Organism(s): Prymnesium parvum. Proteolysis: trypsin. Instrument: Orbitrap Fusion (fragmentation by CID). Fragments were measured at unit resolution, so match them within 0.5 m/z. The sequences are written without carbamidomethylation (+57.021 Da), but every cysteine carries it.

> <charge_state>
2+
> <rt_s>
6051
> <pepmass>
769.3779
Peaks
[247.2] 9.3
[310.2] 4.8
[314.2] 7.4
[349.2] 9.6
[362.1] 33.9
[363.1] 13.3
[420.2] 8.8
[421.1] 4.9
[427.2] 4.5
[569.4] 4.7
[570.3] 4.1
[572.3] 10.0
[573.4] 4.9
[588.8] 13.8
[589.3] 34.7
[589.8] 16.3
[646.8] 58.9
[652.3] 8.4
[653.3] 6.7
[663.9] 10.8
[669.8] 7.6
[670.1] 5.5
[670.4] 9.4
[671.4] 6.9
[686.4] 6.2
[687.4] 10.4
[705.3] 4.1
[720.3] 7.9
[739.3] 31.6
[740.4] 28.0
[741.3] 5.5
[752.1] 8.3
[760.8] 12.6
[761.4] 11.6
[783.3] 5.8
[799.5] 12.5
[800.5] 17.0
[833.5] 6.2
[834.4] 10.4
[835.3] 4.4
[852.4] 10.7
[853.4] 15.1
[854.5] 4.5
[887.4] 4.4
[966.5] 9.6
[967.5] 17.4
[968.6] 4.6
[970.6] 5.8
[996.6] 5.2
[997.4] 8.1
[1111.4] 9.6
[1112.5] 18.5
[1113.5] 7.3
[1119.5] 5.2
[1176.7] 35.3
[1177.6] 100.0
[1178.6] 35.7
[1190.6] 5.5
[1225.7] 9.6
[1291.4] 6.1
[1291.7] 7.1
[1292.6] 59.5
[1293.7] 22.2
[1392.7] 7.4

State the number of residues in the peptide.
The peptide has 14 residues.

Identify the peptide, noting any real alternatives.
VFDPLNLSTMASDK (secure, 99%)

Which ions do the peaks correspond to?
[(247.2, "b2"), (349.2, "y3"), (362.1, "b3"), (420.2, "y4"), (572.3, "b5"), (573.4, "b5 13C"), (588.8, "y11++"), (646.8, "y12++"), (652.3, "y6"), (686.4, "b6"), (739.3, "y7"), (799.5, "b7"), (834.4, "y8-H2O"), (835.3, "y8-H2O 13C"), (852.4, "y8"), (966.5, "y9"), (970.6, "b9-NH3"), (1176.7, "y11"), (1291.7, "y12")]

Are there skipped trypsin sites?
Zero.

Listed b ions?
b2, b3, b5, b6 and b7.

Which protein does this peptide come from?
Uncharacterized protein (AB1Y20_005366, A0AB34J3Y5), residues 44 to 57.

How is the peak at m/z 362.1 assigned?
Peak at m/z 362.1, assigned b3: the first 3 residues (VFD), charge 1+.